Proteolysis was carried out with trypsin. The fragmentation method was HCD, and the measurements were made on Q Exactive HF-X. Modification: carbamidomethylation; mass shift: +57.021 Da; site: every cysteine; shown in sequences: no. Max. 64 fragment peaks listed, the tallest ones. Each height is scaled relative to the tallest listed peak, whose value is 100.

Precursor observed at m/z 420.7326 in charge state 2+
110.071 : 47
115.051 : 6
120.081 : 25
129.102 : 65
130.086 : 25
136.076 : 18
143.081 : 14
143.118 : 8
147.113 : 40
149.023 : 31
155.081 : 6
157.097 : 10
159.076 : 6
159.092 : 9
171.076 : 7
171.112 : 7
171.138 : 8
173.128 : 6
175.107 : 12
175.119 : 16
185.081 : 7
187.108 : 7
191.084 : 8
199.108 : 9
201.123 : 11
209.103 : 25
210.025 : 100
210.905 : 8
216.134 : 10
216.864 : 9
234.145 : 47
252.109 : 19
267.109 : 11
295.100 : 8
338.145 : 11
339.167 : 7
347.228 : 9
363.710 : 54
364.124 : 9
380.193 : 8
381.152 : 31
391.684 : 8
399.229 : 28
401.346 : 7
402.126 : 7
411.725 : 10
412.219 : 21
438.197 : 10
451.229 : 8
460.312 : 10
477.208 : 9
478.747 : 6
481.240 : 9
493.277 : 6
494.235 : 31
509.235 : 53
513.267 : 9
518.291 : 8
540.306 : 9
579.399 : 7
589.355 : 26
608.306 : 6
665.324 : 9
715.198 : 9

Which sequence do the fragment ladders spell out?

With m/z 420.7326 and charge 2+, the precursor has a neutral mass of 839.451 Da.

Here is the y series, read from the C-terminus and starting from water plus a proton (19.018):
y1 147.113: +128.095 = K
y2 234.145: +87.032 = S
y3 347.228: +113.083 = L/I
y4 460.312: +113.084 = L/I
y5 589.355: +129.043 = E
From the last y ion to the intact peptide (MH+): 251.10 = a gap (could be H + N, in either order)

Take a proton (1.007) as the start and read the b series from the N-terminus:
b? 115.051: +114.044 = possibly N, or G + G
b? 252.109: +137.058 = H
b? 381.152: +129.043 = E
b? 494.235: +113.083 = L/I
MH+ - H2O - last b ion: 328.21 = residues not identified by this step

From these steps alone: [114.044]HELLSK. Any L could be I.

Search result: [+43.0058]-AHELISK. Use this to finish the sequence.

114.044: [+43.0058]-A, 114.043 by calculation
Total: 839.450 Da calculated, 839.451 Da from the precursor.

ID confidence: 90%
Fragment annotation: 110.071 = imm. H, 115.051 = b1, 129.102 = y1-H2O, 130.086 = y1-NH3, 147.113 = y1, 216.134 = y2-H2O, 234.145 = y2, 252.109 = b2, 347.228 = y3, 363.710 = y6 2+, 380.193 = internal HEL, 381.152 = b3, 411.725 = prec-H2O 2+, 412.219 = prec-NH3 2+, 460.312 = y4, 493.277 = internal HELI, 494.235 = b4, 589.355 = y5